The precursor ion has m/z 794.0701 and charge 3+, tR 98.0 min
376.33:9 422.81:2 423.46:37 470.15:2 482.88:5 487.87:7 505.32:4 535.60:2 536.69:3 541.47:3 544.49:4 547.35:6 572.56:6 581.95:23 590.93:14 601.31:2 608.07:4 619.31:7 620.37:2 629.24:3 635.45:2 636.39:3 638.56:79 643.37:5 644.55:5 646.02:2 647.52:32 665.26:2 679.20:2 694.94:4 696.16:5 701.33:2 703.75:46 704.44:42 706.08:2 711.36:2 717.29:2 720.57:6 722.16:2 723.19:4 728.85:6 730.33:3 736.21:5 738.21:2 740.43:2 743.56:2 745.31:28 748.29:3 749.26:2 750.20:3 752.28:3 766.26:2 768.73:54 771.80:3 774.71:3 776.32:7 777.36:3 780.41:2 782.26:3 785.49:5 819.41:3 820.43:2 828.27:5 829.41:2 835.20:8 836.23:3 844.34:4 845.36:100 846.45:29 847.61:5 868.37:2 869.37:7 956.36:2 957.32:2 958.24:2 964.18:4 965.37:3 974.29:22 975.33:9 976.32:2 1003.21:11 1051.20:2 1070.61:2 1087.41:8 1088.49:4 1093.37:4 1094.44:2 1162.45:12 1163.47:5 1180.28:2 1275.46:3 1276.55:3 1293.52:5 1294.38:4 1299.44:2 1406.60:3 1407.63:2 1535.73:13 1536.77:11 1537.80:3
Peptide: (+229.16)-VT(+79.97)PDIEESLLEPENEK(+229.16) - 99%
Mods: a TMT 6/10/11-plex tag on the N-terminus, phosphorylation on T2 and a TMT 6/10/11-plex tag on K16
Chemical formula: C95[13C]8H169N20[15N]2O39P
Error: +0.9 ppm
Cleavages seen: 10 of 15
Protein match: Scaffold attachment factor B2 (SAFB2, Q14151)
Measured neutral mass: 2379.188 Da
What each peak is:
m/z 376.33: y1 +K(+229.16)
m/z 505.32: y2 +E
m/z 619.31: y3 +N
m/z 748.29: y4 +E
m/z 845.36: y5 +P
m/z 423.46: y5^2
m/z 974.29: y6 +E
m/z 1087.41: y7 +L
m/z 835.20: b5
m/z 1093.37: b7 +EE
m/z 590.93: b8^2 +S
m/z 1293.52: b9 +L
m/z 647.52: b9^2
m/z 1406.60: b10 +L
m/z 703.75: b10^2
m/z 1535.73: b11 +E
m/z 768.73: b11^2
m/z 1003.21: b15^2
m/z 730.33: y4-H2O
m/z 956.36: y6-H2O
m/z 1162.45: b8-H2O
m/z 581.95: b8-H2O^2
m/z 638.56: b9-H2O^2
m/z 620.37: y3+i
m/z 836.23: b5+i
m/z 846.45: y5+i
m/z 975.33: y6+i
m/z 1088.49: y7+i
m/z 1094.44: b7+i
m/z 1163.47: b8-H2O+i
m/z 1294.38: b9+i
m/z 1407.63: b10+i
m/z 1536.77: b11+i

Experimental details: Species sampled: Homo sapiens. Conditions of this sample: strain: HEK293T; material: cells; extract: phosphopeptide enrichment (Fe-NTA); fraction: 2. Enzyme: trypsin. Fragmentation: CID; instrument: Orbitrap Fusion Lumos. Fragments were measured at unit resolution, so match them within 0.5 m/z.